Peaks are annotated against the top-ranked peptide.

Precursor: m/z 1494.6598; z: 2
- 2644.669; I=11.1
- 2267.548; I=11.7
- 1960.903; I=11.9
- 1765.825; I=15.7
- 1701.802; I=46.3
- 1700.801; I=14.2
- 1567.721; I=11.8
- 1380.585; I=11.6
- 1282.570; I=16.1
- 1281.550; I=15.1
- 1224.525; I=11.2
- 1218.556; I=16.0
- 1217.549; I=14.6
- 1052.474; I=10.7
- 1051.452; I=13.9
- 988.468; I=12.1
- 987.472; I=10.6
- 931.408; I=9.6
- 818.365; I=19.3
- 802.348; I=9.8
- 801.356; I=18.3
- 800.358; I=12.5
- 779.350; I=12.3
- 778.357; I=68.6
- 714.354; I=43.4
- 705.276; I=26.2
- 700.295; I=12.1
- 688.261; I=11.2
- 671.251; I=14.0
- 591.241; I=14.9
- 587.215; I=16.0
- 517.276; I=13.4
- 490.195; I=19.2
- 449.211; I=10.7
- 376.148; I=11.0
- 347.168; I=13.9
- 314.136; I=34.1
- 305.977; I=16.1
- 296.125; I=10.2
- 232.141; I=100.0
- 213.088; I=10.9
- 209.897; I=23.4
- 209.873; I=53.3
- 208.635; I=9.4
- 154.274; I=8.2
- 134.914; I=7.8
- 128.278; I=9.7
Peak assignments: 232.141 (y_2 +GR) | 347.168 (y_3 +D) | 517.276 (y_5 +GI) | 778.357 (y_8 +GGM(ox)) | 1051.452 (y_10 +C(cam)I) | 1281.550 (y_12 +TE) | 314.136 (b_3 +TPD) | 591.241 (b_5 +YN) | 705.276 (b_6 +N) | 818.365 (b_7 +L) | 1052.474 (b_9 +FS) | 1224.525 (b_11 +GD) | 714.354 (y_8-CH4SO) | 987.472 (y_10-CH4SO) | 1700.801 (y_16-CH4SO) | 931.408 (y_17-H2O++) | 296.125 (b_3-H2O) | 688.261 (b_6-NH3) | 800.358 (b_7-H2O) | 801.356 (b_7-NH3) | 213.088 (internal PD) | 376.148 (internal PDY) | 490.195 (internal PDYN) | 988.468 (y_10-CH4SO isotope)
Candidate: TPDYNNLFSGDPTWVTEC(cam)IGGM(ox)GIDGR (90%)
Share of listed intensity explained: 59%; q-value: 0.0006; Organism: Clostridioides difficile; Precursor neutral mass: 2987.305 Da

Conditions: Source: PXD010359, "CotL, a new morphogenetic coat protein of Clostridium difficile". This sample is of Clostridioides difficile 630 origin. Sample details: strain: 630; material: spores; extract: total spore proteins, urea 8 M. The digesting enzyme was trypsin. The instrument in this experiment was Q Exactive HF; ions were fragmented by HCD.